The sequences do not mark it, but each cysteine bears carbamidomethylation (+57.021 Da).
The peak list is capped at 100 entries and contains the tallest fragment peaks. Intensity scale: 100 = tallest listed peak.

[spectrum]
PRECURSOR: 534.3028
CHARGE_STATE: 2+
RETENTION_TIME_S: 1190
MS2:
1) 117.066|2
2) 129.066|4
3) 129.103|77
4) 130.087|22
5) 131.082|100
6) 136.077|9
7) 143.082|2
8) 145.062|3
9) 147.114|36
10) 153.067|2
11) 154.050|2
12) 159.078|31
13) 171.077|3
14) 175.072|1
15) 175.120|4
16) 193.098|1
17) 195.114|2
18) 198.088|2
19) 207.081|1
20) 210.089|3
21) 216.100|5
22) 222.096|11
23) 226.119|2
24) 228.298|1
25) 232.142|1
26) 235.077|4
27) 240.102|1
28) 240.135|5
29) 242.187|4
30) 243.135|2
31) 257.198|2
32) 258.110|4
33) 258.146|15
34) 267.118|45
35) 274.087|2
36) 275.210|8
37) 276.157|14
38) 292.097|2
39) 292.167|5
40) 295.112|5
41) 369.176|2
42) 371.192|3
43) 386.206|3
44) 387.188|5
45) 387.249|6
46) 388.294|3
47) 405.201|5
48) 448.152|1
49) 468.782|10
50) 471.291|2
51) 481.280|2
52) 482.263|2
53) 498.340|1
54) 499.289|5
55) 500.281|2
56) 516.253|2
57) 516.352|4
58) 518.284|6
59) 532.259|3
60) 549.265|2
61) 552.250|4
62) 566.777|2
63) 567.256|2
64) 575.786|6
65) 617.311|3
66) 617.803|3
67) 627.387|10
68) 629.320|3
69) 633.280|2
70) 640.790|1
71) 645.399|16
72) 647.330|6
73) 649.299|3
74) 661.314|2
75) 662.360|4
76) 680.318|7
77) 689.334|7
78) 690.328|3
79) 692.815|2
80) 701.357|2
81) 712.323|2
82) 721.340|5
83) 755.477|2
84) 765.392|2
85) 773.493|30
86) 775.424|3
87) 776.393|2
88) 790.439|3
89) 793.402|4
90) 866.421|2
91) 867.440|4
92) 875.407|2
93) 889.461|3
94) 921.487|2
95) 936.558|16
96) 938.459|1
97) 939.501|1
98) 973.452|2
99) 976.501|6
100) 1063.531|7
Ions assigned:
m/z 147.11: y1
m/z 275.21: y2
m/z 388.29: y3
m/z 516.35: y4
m/z 645.40: y5
m/z 773.49: y6
m/z 387.25: y6++
m/z 936.56: y7
m/z 468.78: y7++
m/z 295.11: b2
m/z 552.25: b4
m/z 680.32: b5
m/z 793.40: b6
m/z 921.49: b7
m/z 129.10: y1-H2O
m/z 130.09: y1-NH3
m/z 257.20: y2-H2O
m/z 498.34: y4-H2O
m/z 627.39: y5-H2O
m/z 755.48: y6-H2O
m/z 405.20: b3-H2O
m/z 267.12: a2
m/z 386.21: int KEQ
m/z 499.29: int KEQI
m/z 136.08: imm Y
Assignment: MYKEQIKK
Match confidence: 0.99
Theoretical neutral mass: 1066.5845 Da
Precursor error: +6.1 ppm
Explained intensity: 47%
Neutral mass: 1066.591 Da
Order not fixed by the main ion series: none

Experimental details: Sample source (organism): Bombyx mori. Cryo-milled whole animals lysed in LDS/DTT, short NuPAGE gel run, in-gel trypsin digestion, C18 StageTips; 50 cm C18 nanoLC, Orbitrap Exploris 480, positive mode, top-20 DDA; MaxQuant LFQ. Experimental condition: material: whole animal; time: egg, freshly laid (white); stage: egg. The protease used was trypsin. Instrument: Orbitrap Exploris 480, HCD.